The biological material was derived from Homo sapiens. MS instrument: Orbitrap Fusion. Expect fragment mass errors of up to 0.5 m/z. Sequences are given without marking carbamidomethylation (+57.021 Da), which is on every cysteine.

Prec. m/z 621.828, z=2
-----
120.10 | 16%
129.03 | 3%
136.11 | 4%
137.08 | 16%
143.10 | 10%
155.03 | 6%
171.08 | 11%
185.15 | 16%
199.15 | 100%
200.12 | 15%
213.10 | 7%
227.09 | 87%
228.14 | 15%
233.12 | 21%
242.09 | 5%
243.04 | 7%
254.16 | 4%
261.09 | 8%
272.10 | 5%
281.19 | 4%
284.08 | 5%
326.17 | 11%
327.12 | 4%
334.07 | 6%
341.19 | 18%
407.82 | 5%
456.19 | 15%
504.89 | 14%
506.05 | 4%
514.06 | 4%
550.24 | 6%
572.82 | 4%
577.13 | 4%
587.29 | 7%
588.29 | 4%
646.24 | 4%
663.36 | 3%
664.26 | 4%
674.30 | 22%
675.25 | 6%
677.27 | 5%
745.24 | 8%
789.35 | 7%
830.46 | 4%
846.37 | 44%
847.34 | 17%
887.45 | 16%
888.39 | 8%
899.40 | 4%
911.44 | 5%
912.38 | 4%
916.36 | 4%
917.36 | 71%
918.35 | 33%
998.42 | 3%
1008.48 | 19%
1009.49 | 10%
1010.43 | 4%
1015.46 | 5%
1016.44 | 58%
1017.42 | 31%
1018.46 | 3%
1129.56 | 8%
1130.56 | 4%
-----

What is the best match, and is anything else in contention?
ILVAGDSMDSVK(+8), probability 0.99

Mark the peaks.
y1-H2O: 137.08
y1: 155.03
a2: 199.15
b2: 227.09
y2: 254.16
b3: 326.17
y3: 341.19
y4: 456.19
y5: 587.29
y6: 674.30
y6+i: 675.25
y7: 789.35
y8: 846.37
y8+i: 847.34
y9-H2O: 899.40
y9: 917.36
y9+i: 918.35
y10-H2O: 998.42
y10: 1016.44
y10+i: 1017.42
y11: 1129.56
y11+i: 1130.56